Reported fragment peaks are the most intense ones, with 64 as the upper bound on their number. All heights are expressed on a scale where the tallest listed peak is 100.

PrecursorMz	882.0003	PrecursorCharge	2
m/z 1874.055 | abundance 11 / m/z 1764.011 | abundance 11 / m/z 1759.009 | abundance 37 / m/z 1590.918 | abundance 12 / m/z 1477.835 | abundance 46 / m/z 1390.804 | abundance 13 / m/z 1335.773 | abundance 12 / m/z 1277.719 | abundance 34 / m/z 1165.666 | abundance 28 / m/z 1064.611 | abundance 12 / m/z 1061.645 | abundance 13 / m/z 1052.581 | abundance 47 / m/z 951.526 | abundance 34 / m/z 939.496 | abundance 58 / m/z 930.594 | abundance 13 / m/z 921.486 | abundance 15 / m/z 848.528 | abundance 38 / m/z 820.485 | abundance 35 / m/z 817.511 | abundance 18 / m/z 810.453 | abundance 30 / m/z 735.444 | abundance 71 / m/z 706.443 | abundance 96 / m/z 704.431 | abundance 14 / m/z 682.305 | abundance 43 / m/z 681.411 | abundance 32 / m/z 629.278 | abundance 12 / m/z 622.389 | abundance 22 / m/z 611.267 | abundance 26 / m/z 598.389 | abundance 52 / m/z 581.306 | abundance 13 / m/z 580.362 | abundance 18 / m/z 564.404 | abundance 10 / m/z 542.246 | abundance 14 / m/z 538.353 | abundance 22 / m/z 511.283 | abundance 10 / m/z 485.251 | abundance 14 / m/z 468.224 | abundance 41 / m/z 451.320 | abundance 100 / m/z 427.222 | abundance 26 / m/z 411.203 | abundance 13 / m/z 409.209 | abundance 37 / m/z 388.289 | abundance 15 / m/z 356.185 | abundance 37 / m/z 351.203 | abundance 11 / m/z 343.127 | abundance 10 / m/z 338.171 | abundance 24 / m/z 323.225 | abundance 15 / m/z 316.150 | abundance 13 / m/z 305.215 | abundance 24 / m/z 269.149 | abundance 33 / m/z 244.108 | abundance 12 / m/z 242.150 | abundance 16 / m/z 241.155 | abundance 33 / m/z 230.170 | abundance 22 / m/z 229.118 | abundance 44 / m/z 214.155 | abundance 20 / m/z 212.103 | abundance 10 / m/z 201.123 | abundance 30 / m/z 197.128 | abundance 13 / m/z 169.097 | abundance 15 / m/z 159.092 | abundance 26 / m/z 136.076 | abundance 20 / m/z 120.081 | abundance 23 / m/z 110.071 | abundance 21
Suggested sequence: QLWGLLIEETEK[+304.2071]
Posterior probability: 0.99
Modifications: a TMTpro tag on K12
Elemental formula: C75[13C]7H132N16[15N]2O24
Theoretical neutral mass: 1761.9837 Da
Explained intensity: 30%
From protein: Spectrin beta chain (Sptbn1, A6JQC5)
Species: Rattus norvegicus
Neutral mass: 1761.986 Da
Annotated peaks: y1 451.320, y5 939.496, y6 1052.581, b4-17 468.224, y3 681.411, y4 810.453, y7 1165.666, imm(W) 159.092, intact tag 305.215, a2 214.155, y2 580.362, b2 242.150, y5-18 921.486, b4 485.251, b3-17 411.203, b5-17 581.306, y9 1335.773

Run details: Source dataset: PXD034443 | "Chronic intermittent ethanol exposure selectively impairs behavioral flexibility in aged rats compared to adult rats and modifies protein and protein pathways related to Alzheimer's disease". Sample from Rattus norvegicus. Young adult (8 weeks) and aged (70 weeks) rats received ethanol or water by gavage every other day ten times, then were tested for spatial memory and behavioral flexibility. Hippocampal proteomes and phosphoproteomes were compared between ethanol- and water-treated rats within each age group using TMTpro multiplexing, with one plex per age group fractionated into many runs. Sample details: material: hippocampus; time: young adult (8 weeks old at start); tmt mix: ethanol gavage and water gavage rats; fraction: 24. Digestion of the proteins employed trypsin. Measured on Q Exactive HF.